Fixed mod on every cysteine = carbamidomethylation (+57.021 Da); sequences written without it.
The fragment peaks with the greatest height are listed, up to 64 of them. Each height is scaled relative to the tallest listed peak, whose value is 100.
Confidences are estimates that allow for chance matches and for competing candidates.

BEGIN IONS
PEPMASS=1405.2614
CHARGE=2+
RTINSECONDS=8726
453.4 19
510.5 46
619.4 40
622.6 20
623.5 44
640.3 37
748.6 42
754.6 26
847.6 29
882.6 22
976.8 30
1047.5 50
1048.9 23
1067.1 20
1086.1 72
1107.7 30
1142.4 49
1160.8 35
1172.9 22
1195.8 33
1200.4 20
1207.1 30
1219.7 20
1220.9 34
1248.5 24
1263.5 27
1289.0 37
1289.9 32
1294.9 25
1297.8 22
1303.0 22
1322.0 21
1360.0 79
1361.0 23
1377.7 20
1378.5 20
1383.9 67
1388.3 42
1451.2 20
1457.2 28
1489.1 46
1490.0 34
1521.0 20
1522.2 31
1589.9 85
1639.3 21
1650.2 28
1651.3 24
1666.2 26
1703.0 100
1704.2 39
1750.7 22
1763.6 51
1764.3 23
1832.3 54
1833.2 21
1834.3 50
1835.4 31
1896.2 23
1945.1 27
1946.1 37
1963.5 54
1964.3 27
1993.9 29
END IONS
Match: GLNIELKPLELTEAQLAEVEELTEK 99%
Precursor error: +2.6 ppm | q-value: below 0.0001 | Order taken from the database: G1-N3, K7-P8, E18-V19, E21-K25
Matched peaks: y5 (619.4) | y6 (748.6) | y8 (976.8) | y9 (1047.5) | y10 (1160.8) | y11 (1289.0) | y12 (1360.0) | y13 (1489.1) | y14 (1589.9) | y15 (1703.0) | y16 (1832.3) | y17 (1945.1) | y19^2 (1086.1) | y20^2 (1142.4) | y21^2 (1207.1) | y22^2 (1263.5) | b6 (640.3) | b10 (1107.7) | b11 (1220.9) | b12 (1322.0) | b13 (1451.2) | b14 (1522.2) | b15 (1650.2) | b17 (1834.3) | b5-NH3 (510.5) | b6-H2O (622.6) | b6-NH3 (623.5) | y7 or b8-H2O (847.6) | y11 iso1 (1289.9) | y12 iso1 (1361.0) | y13 iso1 (1490.0) | b15 iso1 (1651.3) | y16 iso1 (1833.2) | b17 iso1 (1835.4)

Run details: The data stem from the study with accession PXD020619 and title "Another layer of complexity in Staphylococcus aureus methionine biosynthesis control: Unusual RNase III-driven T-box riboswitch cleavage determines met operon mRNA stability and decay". The sample under study is from Staphylococcus aureus subsp. aureus str. Newman. Sample conditions: strain: Newman; material: cells; medium: chemically defined medium without methionine; treatment: methionine addition after methionine deprivation; dose: 10 mM methionine; time: 60 min after methionine addition; method: Orbitrap Elite, label-free. The peptides result from digestion with trypsin. Peptides were fragmented with CID. Fragment tolerance: 0.5 m/z.